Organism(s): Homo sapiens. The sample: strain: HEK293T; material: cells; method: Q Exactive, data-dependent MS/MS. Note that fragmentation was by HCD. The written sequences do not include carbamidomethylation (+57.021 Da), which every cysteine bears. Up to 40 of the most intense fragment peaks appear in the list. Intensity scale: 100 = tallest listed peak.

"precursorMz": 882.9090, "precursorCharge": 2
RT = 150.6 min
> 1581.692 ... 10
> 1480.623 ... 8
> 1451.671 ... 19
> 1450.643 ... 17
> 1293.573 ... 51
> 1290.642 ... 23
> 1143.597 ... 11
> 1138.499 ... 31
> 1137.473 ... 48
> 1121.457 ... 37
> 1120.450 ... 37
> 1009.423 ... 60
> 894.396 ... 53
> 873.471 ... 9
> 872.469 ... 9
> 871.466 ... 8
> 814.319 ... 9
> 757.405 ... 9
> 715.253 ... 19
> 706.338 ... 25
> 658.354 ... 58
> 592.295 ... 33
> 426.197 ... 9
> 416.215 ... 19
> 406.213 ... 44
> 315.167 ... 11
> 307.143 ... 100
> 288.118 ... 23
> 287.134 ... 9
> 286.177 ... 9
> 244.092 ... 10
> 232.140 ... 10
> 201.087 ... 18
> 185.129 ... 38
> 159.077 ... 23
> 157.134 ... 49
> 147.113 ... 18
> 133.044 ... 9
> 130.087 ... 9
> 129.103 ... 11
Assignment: ALTGEGVQDGMNWVCK 0.99
Mods: only the fixed ones | Chemical formula: C74H117N21O25S2 | Error: +3.6 ppm | Protein match: ADP-ribosylation factor-like protein 3 (ARL3, P36405) | Residues: 160-175 | Observed mass: 1763.803 Da | Order not shown by the fragments: A1-L2, G4-E5, G6-V7, G10-M11
Peak annotations:
307.143: y2
1009.423: y8
894.396: y7
1293.573: y11
157.134: a2
1137.473: y9
406.213: y3
185.129: b2
1121.457: y9-NH3 isotope
1120.450: y9-NH3
592.295: y4
706.338: y5
288.118: TGE internal
159.077: TG internal
147.113: y1
129.103: y1-H2O
244.092: QD internal
286.177: b3
130.087: y1-NH3
133.044: immonium C(cam)